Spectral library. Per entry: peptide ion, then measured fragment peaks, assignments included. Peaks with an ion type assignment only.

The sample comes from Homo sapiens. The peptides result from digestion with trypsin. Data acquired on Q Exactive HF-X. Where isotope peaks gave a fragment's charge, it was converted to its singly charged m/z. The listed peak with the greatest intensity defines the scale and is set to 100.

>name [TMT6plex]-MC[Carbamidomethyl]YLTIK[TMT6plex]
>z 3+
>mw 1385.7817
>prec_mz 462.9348
#Mass  height  label
133.043  9  Imm-C(cam)
136.076  65  Imm-Y
230.170  100  whole tag
287.192  3  y(3)-NH3^2+
361.211  21  b(1)
376.276  96  y(1)
489.360  30  y(2)
493.247  11  a(2)
521.242  78  b(2)
590.407  38  y(3)
656.312  24  a(3)
684.305  35  b(3)
797.389  5  b(4)
Estimated confidence: firm, 98%

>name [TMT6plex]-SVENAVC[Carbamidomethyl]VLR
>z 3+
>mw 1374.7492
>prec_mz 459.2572
#Mass  height  label
102.055  18  Imm-E
112.087  12  Imm-R-NH3
133.043  11  Imm-C(cam)
158.093  12  y(1)-NH3
175.119  60  y(1)
230.170  100  whole tag
288.203  14  y(2)
317.203  12  b(1)
416.271  25  b(2)
545.314  42  b(3)
547.302  82  y(4)
646.370  27  y(5)
659.357  66  b(4)
702.399  13  a(5)
730.394  27  b(5)
Estimated confidence: firm, 99%

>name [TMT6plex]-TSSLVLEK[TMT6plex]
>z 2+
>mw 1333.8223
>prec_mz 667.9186
#Mass  height  label
102.055  2  Imm-E
230.170  56  whole tag
303.223  4  a(1)
331.218  8  b(1)
376.275  23  y(1)
418.250  3  b(2)
505.284  7  b(3)
505.321  8  y(2)
590.371  5  a(4)
618.369  12  b(4)
618.405  10  y(3)
717.436  11  b(5)
717.475  5  y(4)
830.515  6  b(6)
917.588  3  y(6)
959.564  7  b(7)
1004.622  4  y(7)
1334.834  100  parent
Estimated confidence: firm, 99%